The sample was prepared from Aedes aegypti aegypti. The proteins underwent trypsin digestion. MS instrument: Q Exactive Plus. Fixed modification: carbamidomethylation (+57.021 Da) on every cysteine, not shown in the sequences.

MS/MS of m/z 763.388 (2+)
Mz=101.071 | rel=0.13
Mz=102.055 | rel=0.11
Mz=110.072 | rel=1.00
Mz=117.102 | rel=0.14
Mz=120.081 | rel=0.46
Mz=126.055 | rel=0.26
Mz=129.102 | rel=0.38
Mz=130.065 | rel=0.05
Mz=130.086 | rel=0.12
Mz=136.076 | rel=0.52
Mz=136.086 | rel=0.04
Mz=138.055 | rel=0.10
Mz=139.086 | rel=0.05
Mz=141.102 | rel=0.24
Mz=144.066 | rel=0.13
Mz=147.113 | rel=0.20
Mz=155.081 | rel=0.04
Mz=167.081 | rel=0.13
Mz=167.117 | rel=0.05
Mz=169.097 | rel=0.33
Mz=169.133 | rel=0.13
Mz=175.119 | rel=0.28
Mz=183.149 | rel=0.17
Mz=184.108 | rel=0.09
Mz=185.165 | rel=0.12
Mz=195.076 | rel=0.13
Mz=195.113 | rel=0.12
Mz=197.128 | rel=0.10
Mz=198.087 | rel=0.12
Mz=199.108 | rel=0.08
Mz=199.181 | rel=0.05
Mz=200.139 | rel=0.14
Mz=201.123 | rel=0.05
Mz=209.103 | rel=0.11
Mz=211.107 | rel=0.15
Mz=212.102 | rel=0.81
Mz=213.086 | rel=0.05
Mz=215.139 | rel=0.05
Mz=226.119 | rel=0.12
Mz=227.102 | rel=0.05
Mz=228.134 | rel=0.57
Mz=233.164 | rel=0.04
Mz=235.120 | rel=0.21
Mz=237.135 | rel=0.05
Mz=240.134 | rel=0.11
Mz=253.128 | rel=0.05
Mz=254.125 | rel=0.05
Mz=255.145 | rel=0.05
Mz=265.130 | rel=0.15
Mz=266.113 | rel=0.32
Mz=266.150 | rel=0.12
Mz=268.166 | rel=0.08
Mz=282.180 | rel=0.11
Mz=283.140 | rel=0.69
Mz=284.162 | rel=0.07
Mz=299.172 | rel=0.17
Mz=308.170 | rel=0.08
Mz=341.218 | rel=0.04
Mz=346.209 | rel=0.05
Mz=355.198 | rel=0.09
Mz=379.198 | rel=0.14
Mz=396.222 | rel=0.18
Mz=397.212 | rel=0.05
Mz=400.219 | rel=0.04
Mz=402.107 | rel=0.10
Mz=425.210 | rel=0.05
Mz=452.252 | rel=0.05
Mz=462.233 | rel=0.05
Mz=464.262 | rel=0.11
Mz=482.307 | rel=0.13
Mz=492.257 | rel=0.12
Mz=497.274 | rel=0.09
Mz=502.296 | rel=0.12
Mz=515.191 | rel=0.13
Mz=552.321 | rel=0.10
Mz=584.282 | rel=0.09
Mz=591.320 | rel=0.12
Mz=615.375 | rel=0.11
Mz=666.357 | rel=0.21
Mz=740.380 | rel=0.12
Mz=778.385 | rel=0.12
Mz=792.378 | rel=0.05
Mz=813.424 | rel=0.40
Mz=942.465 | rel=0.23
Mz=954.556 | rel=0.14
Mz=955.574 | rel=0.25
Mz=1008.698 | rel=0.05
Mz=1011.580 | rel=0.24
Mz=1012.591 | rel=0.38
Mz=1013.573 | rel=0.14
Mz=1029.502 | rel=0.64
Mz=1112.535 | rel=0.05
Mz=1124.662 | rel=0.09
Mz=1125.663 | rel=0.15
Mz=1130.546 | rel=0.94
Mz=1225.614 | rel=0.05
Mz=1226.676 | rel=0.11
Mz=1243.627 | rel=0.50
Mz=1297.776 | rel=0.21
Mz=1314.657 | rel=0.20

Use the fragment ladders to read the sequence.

A neutral mass of 1524.761 Da follows from the precursor at m/z 763.388 with charge 2+.

y series from the C-terminal end, starting value H2O + H+ (19.018):
y1 175.119: +156.101 = R
y(n) 464.262: +289.143 = residues not identified by this step
y(n) 666.357: +202.095 = a gap, perhaps A + M, or T + T
y(n) 813.424: +147.067 = F
y(n) 942.465: +129.041 = E
y(n) 1029.502: +87.037 = S
y(n) 1130.546: +101.044 = T
y(n) 1243.627: +113.081 = L/I
y(n) 1314.657: +71.030 = A
Step from the last y ion to MH+: 211.11 = a gap, perhaps N + P

Reading from the N-terminal end, the b series starts at a proton (1.007):
b2 212.102: +211.095 = a gap, perhaps N + P
b3 283.140: +71.038 = A
b4 396.222: +113.082 = L/I
b5 497.274: +101.052 = T

Reading, N- to C-terminus: [211.095 Da]ALTSEF[202.095 Da][289.143 Da]R (unresolved stretches are given as masses). I and L are not distinguished.

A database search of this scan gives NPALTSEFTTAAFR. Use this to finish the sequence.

The gap of 211.095 is NP, calculated 211.096.
The gap of 202.095 is TT, calculated 202.095.
The gap of 289.143 is AAF, calculated 289.143.
Calculated mass 1524.757 Da; observed 1524.761 Da.

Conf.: 0.99
Assigned peaks: {"y1": 175.119, "y4": 464.262, "y6": 666.357, "y7": 813.424, "y8": 942.465, "y9": 1029.502, "y10": 1130.546, "y11": 1243.627, "y12": 1314.657, "b2": 212.102, "b3": 283.140, "b4": 396.222, "b5": 497.274, "y10-H2O": 1112.535, "y11-H2O": 1225.614, "b2-NH3": 195.076, "b3-H2O": 265.130, "b3-NH3": 266.113, "b4-NH3": 379.198, "a2": 184.108, "a3": 255.145, "internal PAL": 282.180, "imm E": 102.055, "imm F": 120.081}